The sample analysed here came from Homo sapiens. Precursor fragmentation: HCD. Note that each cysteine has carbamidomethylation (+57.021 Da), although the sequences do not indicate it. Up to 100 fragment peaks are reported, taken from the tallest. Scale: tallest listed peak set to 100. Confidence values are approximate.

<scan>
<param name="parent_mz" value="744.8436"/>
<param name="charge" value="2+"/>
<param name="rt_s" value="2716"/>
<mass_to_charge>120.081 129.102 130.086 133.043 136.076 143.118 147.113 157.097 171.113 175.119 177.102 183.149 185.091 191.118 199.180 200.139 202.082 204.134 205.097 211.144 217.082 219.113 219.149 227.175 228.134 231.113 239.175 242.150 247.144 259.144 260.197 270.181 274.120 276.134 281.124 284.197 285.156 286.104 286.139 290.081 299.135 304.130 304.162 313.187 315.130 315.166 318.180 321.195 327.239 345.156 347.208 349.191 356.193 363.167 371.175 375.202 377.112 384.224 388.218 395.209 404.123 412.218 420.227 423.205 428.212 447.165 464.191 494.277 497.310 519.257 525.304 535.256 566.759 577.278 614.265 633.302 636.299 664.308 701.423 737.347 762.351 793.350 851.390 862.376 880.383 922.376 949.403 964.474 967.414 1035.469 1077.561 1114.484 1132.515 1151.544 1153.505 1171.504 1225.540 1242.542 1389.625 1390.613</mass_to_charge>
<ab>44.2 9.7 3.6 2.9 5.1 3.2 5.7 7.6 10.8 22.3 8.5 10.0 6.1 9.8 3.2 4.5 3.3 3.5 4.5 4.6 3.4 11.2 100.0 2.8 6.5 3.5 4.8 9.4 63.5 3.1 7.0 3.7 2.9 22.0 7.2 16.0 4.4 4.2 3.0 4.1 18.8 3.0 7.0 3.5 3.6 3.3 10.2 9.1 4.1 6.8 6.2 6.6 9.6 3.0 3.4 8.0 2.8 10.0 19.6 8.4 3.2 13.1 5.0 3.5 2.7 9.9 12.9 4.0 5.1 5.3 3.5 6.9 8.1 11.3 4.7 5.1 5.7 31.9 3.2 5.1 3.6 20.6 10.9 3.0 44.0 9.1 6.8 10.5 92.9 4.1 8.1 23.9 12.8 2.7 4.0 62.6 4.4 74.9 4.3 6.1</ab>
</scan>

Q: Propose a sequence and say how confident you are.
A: VFAGFSSESLCER, 99%

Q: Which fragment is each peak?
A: 120.081: Imm-F, 133.043: Imm-C(cam), 175.119: y1+, 177.102: GF-CO internal, 191.118: FA-CO internal, 205.097: GF internal, 217.082: SE internal, 219.113: FA internal, 219.149: a2+, 247.144: b2+, 274.120: LC internal, 276.134: FAG internal, 290.081: CE internal, 304.162: y2+, 318.180: b3+, 347.208: a4+, 363.167: AGFS internal, 375.202: b4+, 423.205: FAGF internal, 447.165: y3-NH3+, 464.191: y3+, 577.278: y4+, 664.308: y5+, 793.350: y6+, 862.376: y7-H2O+, 880.383: y7+, 949.403: y8-H2O+, 967.414: y8+, 1114.484: y9+, 1171.504: y10+, 1242.542: y11+
Probable second peptide in the scan: IGLAPLCENMPSGK (2+), giving 147.113: y1+, 171.113: b2+, 204.134: y2+, 284.197: b3+, 388.218: y4+, 519.257: y5+, 633.302: y6+, 922.376: y8+, 1132.515: y10+